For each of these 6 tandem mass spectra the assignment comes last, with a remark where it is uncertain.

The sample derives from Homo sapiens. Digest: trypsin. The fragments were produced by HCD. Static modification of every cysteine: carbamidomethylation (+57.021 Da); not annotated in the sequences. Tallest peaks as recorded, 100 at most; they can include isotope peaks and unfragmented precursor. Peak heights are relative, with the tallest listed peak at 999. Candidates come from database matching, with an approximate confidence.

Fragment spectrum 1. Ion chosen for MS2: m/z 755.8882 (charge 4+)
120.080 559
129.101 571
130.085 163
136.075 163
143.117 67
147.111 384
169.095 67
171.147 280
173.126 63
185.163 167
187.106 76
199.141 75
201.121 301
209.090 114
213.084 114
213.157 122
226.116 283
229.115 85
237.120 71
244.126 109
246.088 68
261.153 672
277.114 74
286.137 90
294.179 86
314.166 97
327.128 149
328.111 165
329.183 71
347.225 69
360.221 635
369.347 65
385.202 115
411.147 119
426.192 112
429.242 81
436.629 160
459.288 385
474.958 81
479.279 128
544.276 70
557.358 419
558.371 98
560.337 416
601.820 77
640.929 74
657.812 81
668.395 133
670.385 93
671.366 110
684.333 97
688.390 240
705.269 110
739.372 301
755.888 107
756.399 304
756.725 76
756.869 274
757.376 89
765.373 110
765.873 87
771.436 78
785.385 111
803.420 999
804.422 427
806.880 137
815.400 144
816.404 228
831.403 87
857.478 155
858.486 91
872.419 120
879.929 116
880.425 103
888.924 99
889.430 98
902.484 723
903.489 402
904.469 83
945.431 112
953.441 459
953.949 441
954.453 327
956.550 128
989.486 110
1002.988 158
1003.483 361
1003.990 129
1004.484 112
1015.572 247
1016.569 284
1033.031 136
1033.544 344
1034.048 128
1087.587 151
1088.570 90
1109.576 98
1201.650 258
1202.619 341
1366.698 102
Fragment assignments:
803.42	y7
902.48	y8
261.15	y2
360.22	y3
129.10	y1-18
120.08	immonium F
953.44	b16^2
953.95	b16^2 isotope
804.42	y7 isotope
560.34	y5
903.49	y8 isotope
459.29	y4
147.11	y1
1003.48	b17^2 isotope
954.45	b16^2 2nd isotope
201.12	internal-TV
1016.57	y9 isotope
171.15	internal-VV-28
1015.57	y9
688.39	y6
185.16	internal-LV-28
328.11	internal-PDD
130.09	y1-17
136.08	immonium Y
1002.99	b17^2
857.48	b7
1087.59	b9
327.13	internal-NPD
815.40	b14^2
806.88	b14-17^2
1003.99	b17^2 2nd isotope
956.55	b8
213.16	internal-LV
879.93	b15-18^2
213.08	internal-PD
1004.48	b17^2 3rd isotope
671.37	y6-17
705.27	internal-PDDTFE
244.13	y2-17
880.43	b15-18^2 isotope
888.92	b15^2
889.43	b15^2 isotope
670.39	y6-18
858.49	b7 isotope
229.12	internal-EV
429.24	b7^2
199.14	internal-VV
277.11	internal-FE
246.09	internal-MN
173.13	internal-TV-28
Interpretation: KTHLYTLVMNPDDTFEVLVDQTVVNK selected as M+1
Assignment confidence: probable, 90%
Molecular formula: C135H215N33O43S; Protein: Calmegin (CLGN, O14967)

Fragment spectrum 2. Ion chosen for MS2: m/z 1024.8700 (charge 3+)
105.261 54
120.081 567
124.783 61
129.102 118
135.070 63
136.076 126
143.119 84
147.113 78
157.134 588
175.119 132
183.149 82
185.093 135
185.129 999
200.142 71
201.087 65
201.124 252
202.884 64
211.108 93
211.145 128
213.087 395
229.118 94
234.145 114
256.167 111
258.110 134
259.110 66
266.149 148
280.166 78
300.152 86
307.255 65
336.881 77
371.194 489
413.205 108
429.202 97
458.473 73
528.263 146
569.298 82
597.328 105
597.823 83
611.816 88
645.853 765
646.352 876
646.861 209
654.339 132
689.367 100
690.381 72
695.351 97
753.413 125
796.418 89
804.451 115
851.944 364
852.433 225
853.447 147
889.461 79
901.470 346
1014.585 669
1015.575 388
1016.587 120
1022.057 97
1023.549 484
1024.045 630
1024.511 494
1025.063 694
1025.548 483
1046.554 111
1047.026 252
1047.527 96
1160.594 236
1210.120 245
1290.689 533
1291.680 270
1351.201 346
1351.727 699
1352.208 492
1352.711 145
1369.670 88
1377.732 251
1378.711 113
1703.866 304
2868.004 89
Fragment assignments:
185.13	b2
646.35	y11^2 isotope
645.85	y11^2
157.13	a2
120.08	immonium F
1290.69	y11
371.19	b4
213.09	internal-DP
851.94	y15^2
201.12	internal-IS
1047.03	y19^2
1377.73	y12
1210.12	y22^2
1160.59	y21^2
185.09	internal-PS
258.11	internal-AAD
654.34	b7
136.08	immonium Y
753.41	b8
129.10	y1-18
234.15	y2
256.17	b3
413.21	internal-PDIS
597.33	y10^2
689.37	y12^2
1047.53	y19^2 isotope
229.12	internal-DI
147.11	y1
Interpretation: LAADPSVVNLGQ(deam)GFPDISPPTYVKEELSK
Assignment confidence: likely, 75%
Runners-up: LAADPSVVNLGQGFPDISPPTYVKEELSK selected as M+1, unlikely, 5%; LAADPSVVN(deam)LGQGFPDISPPTYVKEELSK, unlikely, 5%
Protein: Kynurenine--oxoglutarate transaminase 3 (KYAT3, Q6YP21)

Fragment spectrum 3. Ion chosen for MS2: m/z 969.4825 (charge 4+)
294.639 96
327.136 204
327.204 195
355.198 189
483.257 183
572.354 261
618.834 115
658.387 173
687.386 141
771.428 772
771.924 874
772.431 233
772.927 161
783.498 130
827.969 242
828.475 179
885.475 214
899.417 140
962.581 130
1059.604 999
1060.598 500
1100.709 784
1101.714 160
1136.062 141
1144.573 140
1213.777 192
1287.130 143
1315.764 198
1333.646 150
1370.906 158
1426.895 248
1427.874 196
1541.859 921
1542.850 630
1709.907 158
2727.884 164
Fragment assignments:
1059.60	y9
1541.86	y13
771.92	y13^2 isotope
771.43	y13^2
1542.85	y13 isotope
1060.60	y9 isotope
572.35	y5
827.97	y14^2
772.43	y13^2 2nd isotope
885.48	y15^2
1315.76	y11
327.20	b3
355.20	internal-PEK
483.26	internal-PEKQ
828.48	y14^2 isotope
658.39	y11^2
772.93	y13^2 3rd isotope
687.39	y6
Interpretation: VNLFTDFDKYMTISDEWDIPEKQPFKDLGNLR
Assignment confidence: probable, 90%
Molecular formula: C177H264N42O54S; Error: +2.2 ppm; Protein: Eukaryotic translation initiation factor 3 subunit B (EIF3B, P55884)

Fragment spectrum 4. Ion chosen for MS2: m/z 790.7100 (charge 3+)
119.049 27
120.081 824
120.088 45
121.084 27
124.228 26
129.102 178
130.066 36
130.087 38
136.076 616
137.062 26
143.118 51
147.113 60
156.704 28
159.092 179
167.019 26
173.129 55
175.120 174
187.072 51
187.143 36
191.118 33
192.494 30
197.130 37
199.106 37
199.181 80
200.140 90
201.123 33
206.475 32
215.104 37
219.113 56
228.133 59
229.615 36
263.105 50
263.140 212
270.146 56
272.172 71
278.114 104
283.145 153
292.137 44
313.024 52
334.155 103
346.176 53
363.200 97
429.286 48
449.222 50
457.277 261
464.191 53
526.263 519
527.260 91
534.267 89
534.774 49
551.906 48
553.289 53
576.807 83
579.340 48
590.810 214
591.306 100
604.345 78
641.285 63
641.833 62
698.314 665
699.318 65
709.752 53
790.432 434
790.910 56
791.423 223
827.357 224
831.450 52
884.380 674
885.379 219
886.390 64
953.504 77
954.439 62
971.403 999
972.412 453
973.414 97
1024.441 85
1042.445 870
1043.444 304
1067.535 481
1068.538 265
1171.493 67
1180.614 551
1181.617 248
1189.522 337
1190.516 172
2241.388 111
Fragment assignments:
971.40	y9
1042.45	y10
120.08	immonium F
884.38	y8
698.31	y6
136.08	immonium Y
1180.61	b10
526.26	y4
1067.54	b9
972.41	y9 isotope
1189.52	y11
1043.44	y10 isotope
1068.54	b9 isotope
457.28	b5
1181.62	b10 isotope
827.36	y7
885.38	y8 isotope
590.81	b10^2
159.09	immonium W
175.12	y1
1190.52	y11 isotope
278.11	internal-YN
334.16	internal-FW
591.31	b10^2 isotope
973.41	y9 2nd isotope
363.20	y3
200.14	internal-NL-28
534.27	b9^2
1024.44	y10-18
604.35	b6
953.50	b8
1171.49	y11-18
699.32	y6 isotope
886.39	y8 2nd isotope
641.29	y5
228.13	internal-NL
219.11	internal-FA
270.15	b3-17
346.18	y3-17
464.19	internal-WYN
187.07	internal-GE
429.29	a5
191.12	internal-FA-28
121.08	immonium F isotope
Interpretation: KGTAVFWYNLFASGEGDYSTR selected as M+1
Assignment confidence: probable, 90%
Molecular formula: C109H153N27O33; Protein: Prolyl 4-hydroxylase subunit alpha-1 (P4HA1, P13674)

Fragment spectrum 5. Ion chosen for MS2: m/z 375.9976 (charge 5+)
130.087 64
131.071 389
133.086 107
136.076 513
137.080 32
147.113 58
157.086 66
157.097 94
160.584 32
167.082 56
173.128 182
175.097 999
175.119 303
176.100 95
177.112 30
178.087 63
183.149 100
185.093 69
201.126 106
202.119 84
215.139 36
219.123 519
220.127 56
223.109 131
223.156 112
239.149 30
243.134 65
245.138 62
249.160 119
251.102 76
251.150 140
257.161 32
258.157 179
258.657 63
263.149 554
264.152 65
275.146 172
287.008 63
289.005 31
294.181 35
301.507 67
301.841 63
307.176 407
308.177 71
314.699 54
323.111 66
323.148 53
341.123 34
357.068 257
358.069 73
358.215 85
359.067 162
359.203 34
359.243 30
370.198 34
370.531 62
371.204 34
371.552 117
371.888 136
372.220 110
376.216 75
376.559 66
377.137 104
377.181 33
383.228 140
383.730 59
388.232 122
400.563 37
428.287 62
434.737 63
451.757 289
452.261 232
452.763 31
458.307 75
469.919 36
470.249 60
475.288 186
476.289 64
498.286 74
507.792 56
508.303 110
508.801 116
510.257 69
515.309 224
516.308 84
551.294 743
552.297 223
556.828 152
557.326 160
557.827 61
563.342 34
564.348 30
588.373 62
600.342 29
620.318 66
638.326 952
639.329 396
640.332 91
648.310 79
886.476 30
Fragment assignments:
136.08	immonium Y
175.12	y1
451.76	y7^2
452.26	y7^2 isotope
515.31	y4
258.16	y4^2
557.33	y9^2 isotope
556.83	y9^2
383.23	y6^2
371.89	y9^3 isotope
223.11	a2
371.55	y9^3
508.80	y8^2 isotope
372.22	y9^3 2nd isotope
508.30	y8^2
516.31	y4 isotope
251.10	b2
498.29	y4-17
301.51	y7^3
258.66	y4^2 isotope
301.84	y7^3 isotope
557.83	y9^2 2nd isotope
383.73	y6^2 isotope
314.70	y5^2
400.56	y10^3
137.08	immonium Y isotope
452.76	y7^2 2nd isotope
600.34	y10^2
Interpretation: YSPSQNSPIHHIPSRR
Assignment confidence: confident, 99%
Molecular formula: C81H126N28O24; Error: +0.9 ppm; Protein: Bcl-2-associated transcription factor 1 (BCLAF1, Q9NYF8)

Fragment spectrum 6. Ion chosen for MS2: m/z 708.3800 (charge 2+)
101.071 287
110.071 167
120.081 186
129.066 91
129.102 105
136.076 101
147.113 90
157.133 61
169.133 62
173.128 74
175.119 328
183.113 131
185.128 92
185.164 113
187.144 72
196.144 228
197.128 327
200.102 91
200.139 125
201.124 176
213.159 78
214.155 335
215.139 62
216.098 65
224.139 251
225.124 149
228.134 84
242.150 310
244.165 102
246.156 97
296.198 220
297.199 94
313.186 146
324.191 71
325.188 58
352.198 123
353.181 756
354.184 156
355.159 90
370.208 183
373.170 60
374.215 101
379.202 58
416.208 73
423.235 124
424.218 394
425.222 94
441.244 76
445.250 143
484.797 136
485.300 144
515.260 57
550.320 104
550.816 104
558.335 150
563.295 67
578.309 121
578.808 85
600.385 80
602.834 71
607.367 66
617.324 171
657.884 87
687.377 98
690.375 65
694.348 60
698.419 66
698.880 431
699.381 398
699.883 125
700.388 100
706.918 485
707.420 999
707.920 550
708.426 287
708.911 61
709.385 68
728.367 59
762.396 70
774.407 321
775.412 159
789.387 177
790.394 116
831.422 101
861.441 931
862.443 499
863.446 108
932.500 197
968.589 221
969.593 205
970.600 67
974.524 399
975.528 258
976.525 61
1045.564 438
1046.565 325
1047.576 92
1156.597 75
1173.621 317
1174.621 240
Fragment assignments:
861.44	y8
353.18	b3-17
862.44	y8 isotope
1045.56	y10
698.88	precursor-18^2
974.52	y9
699.38	precursor-18^2 isotope
424.22	b4-17
214.16	a2
175.12	y1
1046.57	y10 isotope
774.41	y7
1173.62	y11
242.15	b2
101.07	a1
975.53	y9 isotope
224.14	b2-18
1174.62	y11 isotope
370.21	b3
201.12	internal-LS
775.41	y7 isotope
354.18	b3-17 isotope
558.34	y5
225.12	b2-17
313.19	internal-LQA
445.25	y4
183.11	internal-LS-18
699.88	precursor-18^2 2nd isotope
423.24	b4-18
352.20	b3-18
578.31	y11-18^2
863.45	y8 2nd isotope
374.22	y3
700.39	precursor-18^2 3rd isotope
687.38	y6
246.16	y2
425.22	b4-17 isotope
185.13	internal-AL
1047.58	y10 2nd isotope
200.10	internal-QA
578.81	y11-18^2 isotope
441.24	b4
1156.60	y11-17
173.13	internal-LS-28
157.13	internal-AL-28
976.53	y9 2nd isotope
Interpretation: QLQALSSELAQAR selected as M+1
Assignment confidence: probable, 90%
Molecular formula: C59H103N19O21; Protein: Radixin (RDX, P35241)